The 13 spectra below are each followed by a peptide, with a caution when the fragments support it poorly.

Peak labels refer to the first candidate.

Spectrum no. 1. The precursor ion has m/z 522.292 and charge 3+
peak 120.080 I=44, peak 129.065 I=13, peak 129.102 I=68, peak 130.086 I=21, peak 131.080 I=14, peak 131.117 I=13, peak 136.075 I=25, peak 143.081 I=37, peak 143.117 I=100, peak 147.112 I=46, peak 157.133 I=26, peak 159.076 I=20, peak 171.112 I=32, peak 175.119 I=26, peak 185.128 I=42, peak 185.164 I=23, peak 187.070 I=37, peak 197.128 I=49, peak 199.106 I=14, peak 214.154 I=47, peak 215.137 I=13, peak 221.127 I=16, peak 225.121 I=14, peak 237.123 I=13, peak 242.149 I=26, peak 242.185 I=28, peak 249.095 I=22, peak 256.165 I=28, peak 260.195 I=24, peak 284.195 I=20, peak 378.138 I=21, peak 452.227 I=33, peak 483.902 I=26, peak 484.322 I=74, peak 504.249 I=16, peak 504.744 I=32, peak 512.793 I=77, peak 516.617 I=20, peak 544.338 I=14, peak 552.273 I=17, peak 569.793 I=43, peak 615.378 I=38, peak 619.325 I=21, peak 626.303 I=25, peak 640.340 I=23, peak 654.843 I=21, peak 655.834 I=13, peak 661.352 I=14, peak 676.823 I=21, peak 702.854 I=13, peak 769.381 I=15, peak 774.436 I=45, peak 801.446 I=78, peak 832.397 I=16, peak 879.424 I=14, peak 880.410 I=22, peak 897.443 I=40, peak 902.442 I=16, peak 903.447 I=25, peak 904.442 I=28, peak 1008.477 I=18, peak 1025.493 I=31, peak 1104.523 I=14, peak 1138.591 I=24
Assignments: 147.112: y1 | 260.195: y2 | 640.340: y5 | 769.381: y6 | 897.443: y7 | 1025.493: y8 | 1138.591: y9 | 569.793: y9++ | 619.325: y10++ | 654.843: y11++ | 143.081: b2 | 256.165: b3 | 129.102: y1-H2O | 130.086: y1-NH3 | 242.185: y2-H2O | 879.424: y7-H2O | 880.410: y7-NH3 | 1008.477: y8-NH3 | 504.249: y8-H2O++ | 504.744: y8-NH3++ | 284.195: IAV internal
Assignment: AAIAVLQQENEHLK selected as M+1
Confidence: fairly high

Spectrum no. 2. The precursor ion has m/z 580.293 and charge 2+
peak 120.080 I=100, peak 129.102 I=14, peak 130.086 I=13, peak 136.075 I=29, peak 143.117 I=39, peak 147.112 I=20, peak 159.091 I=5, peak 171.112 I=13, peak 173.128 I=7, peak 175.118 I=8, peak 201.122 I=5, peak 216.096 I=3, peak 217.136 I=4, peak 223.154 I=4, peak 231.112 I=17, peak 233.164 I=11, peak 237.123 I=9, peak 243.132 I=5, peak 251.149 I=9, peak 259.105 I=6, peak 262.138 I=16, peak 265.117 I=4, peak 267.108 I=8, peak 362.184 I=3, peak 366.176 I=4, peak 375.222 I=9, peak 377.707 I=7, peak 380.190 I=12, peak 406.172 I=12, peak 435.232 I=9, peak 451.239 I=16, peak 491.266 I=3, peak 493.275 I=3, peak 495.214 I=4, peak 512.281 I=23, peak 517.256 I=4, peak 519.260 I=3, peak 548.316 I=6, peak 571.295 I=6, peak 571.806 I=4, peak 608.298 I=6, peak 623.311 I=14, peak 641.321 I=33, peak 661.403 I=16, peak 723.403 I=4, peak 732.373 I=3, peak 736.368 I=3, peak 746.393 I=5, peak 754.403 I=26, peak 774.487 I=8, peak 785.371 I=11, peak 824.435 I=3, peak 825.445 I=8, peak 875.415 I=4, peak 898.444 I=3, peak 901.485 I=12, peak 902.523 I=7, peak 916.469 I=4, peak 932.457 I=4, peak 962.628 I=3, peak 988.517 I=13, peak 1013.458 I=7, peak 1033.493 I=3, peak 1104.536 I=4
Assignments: 147.112: y1 | 262.138: y2 | 375.222: y3 | 512.281: y4 | 641.321: y5 | 754.403: y6 | 377.707: y6++ | 901.485: y7 | 451.239: y7++ | 259.105: b2 | 406.172: b3 | 519.260: b4 | 785.371: b6 | 898.444: b7 | 1013.458: b8 | 129.102: y1-H2O | 130.086: y1-NH3 | 623.311: y5-H2O | 231.112: a2 | 491.266: a4 | 571.295: precursor-H2O++ | 223.154: HI-CO internal | 243.132: IE internal | 251.149: HI internal | 267.108: EH internal | 366.176: HID internal | 380.190: IEH internal | 493.275: IEHI internal | 495.214: EHID internal | 120.080: Imm-F
Assignment: (-18.01)-EFFIEHIDK
Confidence: medium

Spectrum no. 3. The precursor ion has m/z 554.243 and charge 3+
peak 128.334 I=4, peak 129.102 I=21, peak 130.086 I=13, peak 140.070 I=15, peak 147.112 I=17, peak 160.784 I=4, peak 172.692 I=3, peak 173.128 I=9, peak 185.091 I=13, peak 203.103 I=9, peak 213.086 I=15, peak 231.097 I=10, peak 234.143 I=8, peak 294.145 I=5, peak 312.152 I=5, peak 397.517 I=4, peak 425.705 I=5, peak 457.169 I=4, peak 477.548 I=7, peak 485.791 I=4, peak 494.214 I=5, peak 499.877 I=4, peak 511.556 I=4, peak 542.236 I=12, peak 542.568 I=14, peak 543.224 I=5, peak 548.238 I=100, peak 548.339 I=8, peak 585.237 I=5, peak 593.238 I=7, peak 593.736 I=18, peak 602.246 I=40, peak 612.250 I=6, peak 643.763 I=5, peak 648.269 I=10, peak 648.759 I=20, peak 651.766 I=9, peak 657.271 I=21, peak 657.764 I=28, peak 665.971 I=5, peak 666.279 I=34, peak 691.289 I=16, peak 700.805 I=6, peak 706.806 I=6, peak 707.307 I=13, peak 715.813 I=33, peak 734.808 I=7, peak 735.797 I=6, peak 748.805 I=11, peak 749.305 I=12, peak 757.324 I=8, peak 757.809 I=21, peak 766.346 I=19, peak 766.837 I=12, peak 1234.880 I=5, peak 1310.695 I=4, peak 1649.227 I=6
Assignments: 147.112: y1 | 234.143: y2 | 602.246: y10++ | 666.279: y11++ | 715.813: y12++ | 477.548: y12+++ | 766.346: y13++ | 231.097: b2 | 129.102: y1-H2O | 130.086: y1-NH3 | 593.238: y10-H2O++ | 593.736: y10-NH3++ | 657.271: y11-H2O++ | 657.764: y11-NH3++ | 706.806: y12-H2O++ | 707.307: y12-NH3++ | 757.324: y13-H2O++ | 213.086: b2-H2O | 312.152: b3-H2O | 203.103: a2 | 548.238: precursor-H2O+++
Assignment: ETVQSESNQIC(+57.02)LSK, carrying a calcium ion in place of two protons (+37.947 Da) at an undetermined site
Confidence: low

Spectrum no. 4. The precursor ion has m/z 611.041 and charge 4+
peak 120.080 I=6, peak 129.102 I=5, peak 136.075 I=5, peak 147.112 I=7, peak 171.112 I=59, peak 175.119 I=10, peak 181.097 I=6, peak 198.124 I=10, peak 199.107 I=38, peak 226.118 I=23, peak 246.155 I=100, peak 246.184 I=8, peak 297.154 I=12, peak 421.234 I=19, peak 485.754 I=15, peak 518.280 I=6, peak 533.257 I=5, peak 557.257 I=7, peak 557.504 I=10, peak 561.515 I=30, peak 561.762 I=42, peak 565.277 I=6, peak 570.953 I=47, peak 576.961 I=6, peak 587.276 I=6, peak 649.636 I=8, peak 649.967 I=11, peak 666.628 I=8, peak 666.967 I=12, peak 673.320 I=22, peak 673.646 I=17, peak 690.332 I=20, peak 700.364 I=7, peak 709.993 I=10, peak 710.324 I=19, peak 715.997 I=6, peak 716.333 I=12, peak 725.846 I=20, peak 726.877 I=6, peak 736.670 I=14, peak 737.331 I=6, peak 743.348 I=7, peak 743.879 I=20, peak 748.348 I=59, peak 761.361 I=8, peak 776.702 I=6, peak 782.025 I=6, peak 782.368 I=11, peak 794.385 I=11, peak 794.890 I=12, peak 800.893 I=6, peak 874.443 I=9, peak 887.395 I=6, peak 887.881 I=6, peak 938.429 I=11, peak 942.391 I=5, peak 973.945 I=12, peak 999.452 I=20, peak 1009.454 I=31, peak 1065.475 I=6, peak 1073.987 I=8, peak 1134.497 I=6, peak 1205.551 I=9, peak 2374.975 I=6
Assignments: 175.119: y1 | 246.155: y2 | 181.097: y3++ | 421.234: y7++ | 485.754: y8++ | 690.332: y11++ | 725.846: y12++ | 794.385: y13++ | 938.429: y15++ | 973.945: y16++ | 649.636: y16+++ | 1009.454: y17++ | 673.320: y17+++ | 715.997: y18+++ | 748.348: y19+++ | 561.515: y19++++ | 782.025: y20+++ | 199.107: b2 | 171.112: a2 | 198.124: PQ-CO internal | 226.118: PQ internal | 297.154: PQA internal | 120.080: Imm-F | 561.762: y19++++ isotope | 649.967: y16+++ isotope | 716.333: y18+++ isotope | 794.890: y13++ isotope
Assignment: PTPQAAC(+57.02)QHAFFDELRNPDAR
Confidence: high

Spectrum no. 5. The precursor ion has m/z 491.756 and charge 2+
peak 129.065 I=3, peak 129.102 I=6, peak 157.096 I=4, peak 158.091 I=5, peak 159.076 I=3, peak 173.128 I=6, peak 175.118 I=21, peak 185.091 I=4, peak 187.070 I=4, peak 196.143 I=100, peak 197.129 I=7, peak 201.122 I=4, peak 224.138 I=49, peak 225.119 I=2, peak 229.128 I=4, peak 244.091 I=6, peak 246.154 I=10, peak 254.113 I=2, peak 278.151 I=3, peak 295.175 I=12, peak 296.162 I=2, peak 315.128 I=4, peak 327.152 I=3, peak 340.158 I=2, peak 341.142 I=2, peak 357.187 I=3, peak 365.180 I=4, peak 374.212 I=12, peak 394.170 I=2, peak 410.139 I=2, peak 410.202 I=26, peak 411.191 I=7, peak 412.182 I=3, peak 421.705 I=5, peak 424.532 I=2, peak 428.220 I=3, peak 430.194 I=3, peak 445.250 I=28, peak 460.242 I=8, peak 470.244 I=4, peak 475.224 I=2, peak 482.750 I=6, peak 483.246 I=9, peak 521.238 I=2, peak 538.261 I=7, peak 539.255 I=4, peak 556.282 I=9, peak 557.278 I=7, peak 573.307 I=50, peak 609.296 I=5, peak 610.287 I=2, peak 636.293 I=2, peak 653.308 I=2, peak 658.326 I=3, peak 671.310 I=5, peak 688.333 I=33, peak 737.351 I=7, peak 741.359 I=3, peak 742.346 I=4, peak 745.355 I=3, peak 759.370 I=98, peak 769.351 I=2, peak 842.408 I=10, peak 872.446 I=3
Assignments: -
Assignment: not identified

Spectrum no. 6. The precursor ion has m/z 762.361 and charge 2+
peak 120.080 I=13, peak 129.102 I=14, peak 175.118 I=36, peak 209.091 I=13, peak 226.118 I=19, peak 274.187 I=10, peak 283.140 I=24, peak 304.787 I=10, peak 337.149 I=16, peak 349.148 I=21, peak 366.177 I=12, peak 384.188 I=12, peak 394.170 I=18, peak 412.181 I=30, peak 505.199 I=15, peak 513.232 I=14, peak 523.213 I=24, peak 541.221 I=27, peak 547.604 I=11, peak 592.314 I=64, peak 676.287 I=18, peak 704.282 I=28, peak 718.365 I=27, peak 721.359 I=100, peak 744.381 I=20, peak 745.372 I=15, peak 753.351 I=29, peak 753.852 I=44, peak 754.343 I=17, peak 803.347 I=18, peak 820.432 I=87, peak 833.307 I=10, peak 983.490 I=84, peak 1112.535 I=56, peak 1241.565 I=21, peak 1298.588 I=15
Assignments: 175.118: y1 | 274.187: y2 | 592.314: y5 | 721.359: y6 | 820.432: y7 | 983.490: y8 | 1112.535: y9 | 1241.565: y10 | 1298.588: y11 | 226.118: b2 | 283.140: b3 | 412.181: b4 | 541.221: b5 | 704.282: b6 | 803.347: b7 | 209.091: b2-NH3 | 394.170: b4-H2O | 523.213: b5-H2O | 384.188: a4 | 676.287: a6 | 753.351: precursor-H2O++ | 753.852: precursor-NH3++ | 120.080: Imm-F
Assignment: KN(-17.03)GEEYVEGNFVR
Confidence: low

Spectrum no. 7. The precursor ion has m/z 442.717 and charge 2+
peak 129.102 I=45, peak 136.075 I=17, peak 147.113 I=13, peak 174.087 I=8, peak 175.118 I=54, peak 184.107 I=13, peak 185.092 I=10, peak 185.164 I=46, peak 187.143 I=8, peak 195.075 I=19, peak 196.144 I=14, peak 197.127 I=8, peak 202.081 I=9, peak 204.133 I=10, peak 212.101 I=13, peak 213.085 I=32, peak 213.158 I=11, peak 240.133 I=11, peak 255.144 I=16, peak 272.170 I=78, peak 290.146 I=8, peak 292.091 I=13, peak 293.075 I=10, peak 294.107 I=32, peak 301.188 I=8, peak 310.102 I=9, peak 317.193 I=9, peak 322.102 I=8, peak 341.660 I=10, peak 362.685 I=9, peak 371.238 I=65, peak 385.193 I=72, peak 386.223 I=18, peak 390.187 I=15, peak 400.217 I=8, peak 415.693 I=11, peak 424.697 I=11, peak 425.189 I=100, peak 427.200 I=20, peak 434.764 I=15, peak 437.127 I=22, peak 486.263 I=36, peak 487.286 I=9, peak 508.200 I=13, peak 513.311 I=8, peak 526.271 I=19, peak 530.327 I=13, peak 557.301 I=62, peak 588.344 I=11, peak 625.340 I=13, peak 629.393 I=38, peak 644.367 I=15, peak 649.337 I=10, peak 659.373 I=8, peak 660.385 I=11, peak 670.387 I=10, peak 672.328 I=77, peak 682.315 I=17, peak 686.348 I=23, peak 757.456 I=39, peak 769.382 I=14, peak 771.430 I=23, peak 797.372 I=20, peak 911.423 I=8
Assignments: 175.118: y1 | 272.170: y2 | 371.238: y3 | 486.263: y4 | 557.301: y5 | 672.328: y6 | 769.382: y7 | 385.193: y7++ | 212.101: b2 | 255.144: y2-NH3 | 195.075: b2-NH3 | 310.102: b3-NH3 | 184.107: a2
Assignment: NPDADVPR selected as M+1
Confidence: high

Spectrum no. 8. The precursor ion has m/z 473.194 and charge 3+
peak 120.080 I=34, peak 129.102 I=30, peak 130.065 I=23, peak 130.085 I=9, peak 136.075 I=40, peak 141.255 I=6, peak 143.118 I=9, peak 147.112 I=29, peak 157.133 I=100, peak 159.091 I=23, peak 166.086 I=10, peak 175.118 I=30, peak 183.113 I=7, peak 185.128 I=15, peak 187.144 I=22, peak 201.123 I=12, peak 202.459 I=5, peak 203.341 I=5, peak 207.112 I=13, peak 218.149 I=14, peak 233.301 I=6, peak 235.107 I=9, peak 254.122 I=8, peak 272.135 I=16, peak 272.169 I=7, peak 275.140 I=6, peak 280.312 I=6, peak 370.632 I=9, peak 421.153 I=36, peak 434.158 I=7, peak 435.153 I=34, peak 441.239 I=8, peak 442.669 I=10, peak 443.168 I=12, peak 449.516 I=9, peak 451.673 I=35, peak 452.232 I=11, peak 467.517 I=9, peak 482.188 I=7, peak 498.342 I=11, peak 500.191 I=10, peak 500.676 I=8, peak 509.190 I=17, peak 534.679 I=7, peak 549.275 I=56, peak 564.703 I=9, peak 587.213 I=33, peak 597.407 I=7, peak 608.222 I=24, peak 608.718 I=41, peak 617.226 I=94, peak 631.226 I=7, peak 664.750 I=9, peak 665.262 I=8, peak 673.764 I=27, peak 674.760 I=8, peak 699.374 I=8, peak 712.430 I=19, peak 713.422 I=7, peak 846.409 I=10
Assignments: 175.118: y1 | 452.232: y3 | 549.275: y4 | 275.140: y4++ | 451.673: y6++ | 509.190: y7++ | 617.226: y9++ | 673.764: y10++ | 449.516: y10+++ | 185.128: b2 | 272.135: y2-NH3 | 442.669: y6-H2O++ | 443.168: y6-NH3++ | 500.191: y7-H2O++ | 500.676: y7-NH3++ | 564.703: y8-H2O++ | 608.222: y9-H2O++ | 608.718: y9-NH3++ | 665.262: y10-NH3++ | 157.133: a2 | 467.517: precursor-NH3+++ | 183.113: LS-H2O internal | 201.123: LS internal | 136.075: Imm-Y | 159.091: Imm-W
Assignment: ALSEDWEPYNR and a calcium ion in place of two protons (+37.947 Da), position not fixed by the fragments
Confidence: fairly high

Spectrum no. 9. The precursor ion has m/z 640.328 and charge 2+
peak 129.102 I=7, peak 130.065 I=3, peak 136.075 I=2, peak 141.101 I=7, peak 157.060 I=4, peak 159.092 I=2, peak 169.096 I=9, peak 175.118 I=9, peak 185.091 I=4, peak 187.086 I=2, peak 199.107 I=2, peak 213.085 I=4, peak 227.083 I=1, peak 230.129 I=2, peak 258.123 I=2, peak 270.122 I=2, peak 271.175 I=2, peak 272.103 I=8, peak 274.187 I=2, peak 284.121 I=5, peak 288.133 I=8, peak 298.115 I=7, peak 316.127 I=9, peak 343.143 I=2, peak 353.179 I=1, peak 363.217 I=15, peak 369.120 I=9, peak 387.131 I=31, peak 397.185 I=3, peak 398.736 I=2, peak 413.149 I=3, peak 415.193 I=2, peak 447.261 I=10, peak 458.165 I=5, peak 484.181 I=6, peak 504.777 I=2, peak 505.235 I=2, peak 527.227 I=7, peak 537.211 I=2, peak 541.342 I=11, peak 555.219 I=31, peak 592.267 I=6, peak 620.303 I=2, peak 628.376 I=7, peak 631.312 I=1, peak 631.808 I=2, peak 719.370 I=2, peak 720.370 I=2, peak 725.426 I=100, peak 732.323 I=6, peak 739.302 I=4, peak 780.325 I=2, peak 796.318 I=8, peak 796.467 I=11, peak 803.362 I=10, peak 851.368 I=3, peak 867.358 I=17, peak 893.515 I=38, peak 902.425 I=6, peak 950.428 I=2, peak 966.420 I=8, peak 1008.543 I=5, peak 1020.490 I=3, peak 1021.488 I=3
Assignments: 175.118: y1 | 274.187: y2 | 541.342: y5 | 628.376: y6 | 725.426: y7 | 363.217: y7++ | 796.467: y8 | 398.736: y8++ | 893.515: y9 | 447.261: y9++ | 1008.543: y10 | 504.777: y10++ | 272.103: b2 | 387.131: b3 | 484.181: b4 | 555.219: b5 | 739.302: b7 | 369.120: b3-H2O | 537.211: b5-H2O | 527.227: a5 | 631.312: precursor-H2O++ | 631.808: precursor-NH3++ | 141.101: PA-CO internal | 169.096: PA internal | 185.091: PS internal | 213.085: DP internal | 284.121: DPA internal | 353.179: PAPS internal
Assignment: C(+39.99)KDPAPSPAVVR
Confidence: medium

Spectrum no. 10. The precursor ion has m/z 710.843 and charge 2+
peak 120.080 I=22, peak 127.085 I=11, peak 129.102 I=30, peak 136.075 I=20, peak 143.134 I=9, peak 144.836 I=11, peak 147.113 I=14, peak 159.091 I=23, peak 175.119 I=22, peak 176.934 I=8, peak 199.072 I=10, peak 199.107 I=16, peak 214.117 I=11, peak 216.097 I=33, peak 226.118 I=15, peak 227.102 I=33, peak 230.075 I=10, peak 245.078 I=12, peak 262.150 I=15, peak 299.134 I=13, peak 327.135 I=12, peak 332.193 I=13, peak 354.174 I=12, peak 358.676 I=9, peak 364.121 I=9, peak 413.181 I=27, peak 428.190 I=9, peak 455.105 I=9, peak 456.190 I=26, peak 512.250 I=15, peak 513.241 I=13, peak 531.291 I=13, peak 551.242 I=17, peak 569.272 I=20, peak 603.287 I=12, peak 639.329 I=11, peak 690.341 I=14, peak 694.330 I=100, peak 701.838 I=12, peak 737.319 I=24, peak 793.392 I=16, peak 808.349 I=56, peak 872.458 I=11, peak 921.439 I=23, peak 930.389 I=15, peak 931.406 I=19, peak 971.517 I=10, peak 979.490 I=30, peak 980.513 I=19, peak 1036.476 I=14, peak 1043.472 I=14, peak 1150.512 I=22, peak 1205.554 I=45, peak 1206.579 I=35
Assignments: 175.119: y1 | 262.150: y2 | 551.242: y5 | 737.319: y6 | 808.349: y7 | 921.439: y8 | 1036.476: y9 | 1150.512: y10 | 701.838: precursor-NH3++ | 159.091: Imm-W
Assignment: LGVNDIAWSSDSR selected as M+1
Confidence: fairly high

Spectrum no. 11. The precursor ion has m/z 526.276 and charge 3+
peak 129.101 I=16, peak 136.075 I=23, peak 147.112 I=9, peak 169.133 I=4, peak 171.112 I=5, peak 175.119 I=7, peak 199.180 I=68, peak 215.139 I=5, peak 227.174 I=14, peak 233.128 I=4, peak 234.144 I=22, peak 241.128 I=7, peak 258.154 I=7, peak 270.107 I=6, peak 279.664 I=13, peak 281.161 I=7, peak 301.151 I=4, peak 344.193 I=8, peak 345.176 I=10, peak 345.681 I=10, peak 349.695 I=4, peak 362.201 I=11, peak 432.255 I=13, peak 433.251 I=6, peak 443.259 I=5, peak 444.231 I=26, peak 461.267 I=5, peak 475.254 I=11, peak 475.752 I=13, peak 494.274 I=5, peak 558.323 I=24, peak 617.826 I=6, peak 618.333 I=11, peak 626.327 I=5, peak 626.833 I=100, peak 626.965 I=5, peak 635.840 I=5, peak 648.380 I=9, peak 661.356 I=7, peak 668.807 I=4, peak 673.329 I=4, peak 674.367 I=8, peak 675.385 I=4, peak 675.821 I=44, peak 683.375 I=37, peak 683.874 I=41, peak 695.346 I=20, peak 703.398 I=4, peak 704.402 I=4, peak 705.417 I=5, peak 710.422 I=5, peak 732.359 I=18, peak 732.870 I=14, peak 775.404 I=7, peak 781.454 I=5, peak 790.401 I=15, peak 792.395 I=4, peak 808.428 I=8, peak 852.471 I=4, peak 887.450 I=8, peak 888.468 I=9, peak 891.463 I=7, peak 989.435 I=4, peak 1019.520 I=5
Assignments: 147.112: y1 | 234.144: y2 | 362.201: y3 | 461.267: y4 | 558.323: y5 | 279.664: y5++ | 675.821: y12++ | 732.359: y13++ | 227.174: b2 | 710.422: b6 | 781.454: b7 | 129.101: y1-H2O | 344.193: y3-H2O | 345.176: y3-NH3 | 443.259: y4-H2O | 349.695: y7-H3PO4++ | 626.833: y12-H3PO4++ | 683.375: y13-H3PO4++ | 199.180: a2 | 215.139: LT internal | 258.154: TR internal | 683.874: y13-H3PO4++ isotope
Assignment: LLTRPEAAS(+79.97)PVQSK
Confidence: fairly high

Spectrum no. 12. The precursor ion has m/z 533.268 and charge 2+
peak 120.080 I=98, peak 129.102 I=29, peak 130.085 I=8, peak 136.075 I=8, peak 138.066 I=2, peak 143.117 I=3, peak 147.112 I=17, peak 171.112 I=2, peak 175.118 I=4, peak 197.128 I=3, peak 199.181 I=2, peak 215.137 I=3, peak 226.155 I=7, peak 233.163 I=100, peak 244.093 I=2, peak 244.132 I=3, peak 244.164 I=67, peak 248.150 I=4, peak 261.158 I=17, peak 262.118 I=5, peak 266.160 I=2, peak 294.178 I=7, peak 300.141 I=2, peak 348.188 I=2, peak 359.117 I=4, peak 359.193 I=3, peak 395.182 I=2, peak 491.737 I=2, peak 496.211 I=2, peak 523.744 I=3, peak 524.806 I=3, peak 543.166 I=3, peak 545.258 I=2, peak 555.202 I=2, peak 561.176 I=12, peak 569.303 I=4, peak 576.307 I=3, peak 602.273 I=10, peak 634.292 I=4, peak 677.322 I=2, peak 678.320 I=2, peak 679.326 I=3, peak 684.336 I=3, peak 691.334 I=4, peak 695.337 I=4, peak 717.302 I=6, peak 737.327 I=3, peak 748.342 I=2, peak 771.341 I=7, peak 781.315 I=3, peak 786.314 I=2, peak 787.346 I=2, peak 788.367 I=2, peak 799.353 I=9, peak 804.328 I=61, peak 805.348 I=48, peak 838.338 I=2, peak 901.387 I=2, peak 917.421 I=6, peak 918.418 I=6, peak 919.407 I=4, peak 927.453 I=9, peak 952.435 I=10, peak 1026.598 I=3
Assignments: 147.112: y1 | 294.178: y2 | 569.303: y5 | 684.336: y6 | 799.353: y7 | 927.453: y8 | 266.160: b2 | 496.211: b4 | 771.341: b7 | 918.418: b8 | 129.102: y1-H2O | 130.085: y1-NH3 | 348.188: y3-NH3 | 248.150: b2-H2O | 901.387: b8-NH3 | 523.744: precursor-H2O++ | 120.080: Imm-F
Assignment: HKDDFGAFK selected as M+1
Confidence: fairly high

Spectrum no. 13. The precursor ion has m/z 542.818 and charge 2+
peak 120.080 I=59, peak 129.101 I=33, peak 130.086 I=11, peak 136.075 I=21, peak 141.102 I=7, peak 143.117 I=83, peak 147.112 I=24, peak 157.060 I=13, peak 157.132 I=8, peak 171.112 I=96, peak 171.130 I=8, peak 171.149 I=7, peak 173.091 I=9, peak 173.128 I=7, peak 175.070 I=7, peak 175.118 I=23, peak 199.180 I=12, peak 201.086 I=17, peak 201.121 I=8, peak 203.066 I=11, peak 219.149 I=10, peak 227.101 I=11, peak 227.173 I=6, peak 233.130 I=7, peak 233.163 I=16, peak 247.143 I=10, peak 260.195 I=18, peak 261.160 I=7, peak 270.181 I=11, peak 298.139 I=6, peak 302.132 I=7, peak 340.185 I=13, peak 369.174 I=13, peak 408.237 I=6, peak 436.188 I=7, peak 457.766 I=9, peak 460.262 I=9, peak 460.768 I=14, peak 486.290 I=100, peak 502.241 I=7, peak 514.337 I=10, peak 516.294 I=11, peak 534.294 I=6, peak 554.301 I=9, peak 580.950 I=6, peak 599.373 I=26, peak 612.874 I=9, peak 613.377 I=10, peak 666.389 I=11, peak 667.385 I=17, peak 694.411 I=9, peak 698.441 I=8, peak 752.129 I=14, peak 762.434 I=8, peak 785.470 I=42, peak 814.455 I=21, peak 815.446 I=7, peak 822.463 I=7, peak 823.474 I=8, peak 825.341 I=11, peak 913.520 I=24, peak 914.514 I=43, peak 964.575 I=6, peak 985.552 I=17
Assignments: 175.118: y1 | 554.301: y4 | 667.385: y5 | 814.455: y6 | 913.520: y7 | 171.112: b2 | 270.181: b3 | 408.237: y3-NH3 | 143.117: a2 | 120.080: Imm-F
Assignment: AVVFLEHIR selected as M+1
Confidence: high

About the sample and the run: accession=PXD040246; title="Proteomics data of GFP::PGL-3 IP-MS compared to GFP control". The specimen is from Caenorhabditis elegans. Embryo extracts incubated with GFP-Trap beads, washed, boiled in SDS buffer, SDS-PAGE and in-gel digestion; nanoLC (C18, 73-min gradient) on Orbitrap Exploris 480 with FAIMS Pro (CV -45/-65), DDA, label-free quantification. Recorded for this sample: material: embryos; treatment: heat stress (26 °C); extract: GFP-Trap immunoprecipitation. For digestion, trypsin was used. Fragmentation by HCD; spectra measured on Orbitrap Exploris 480.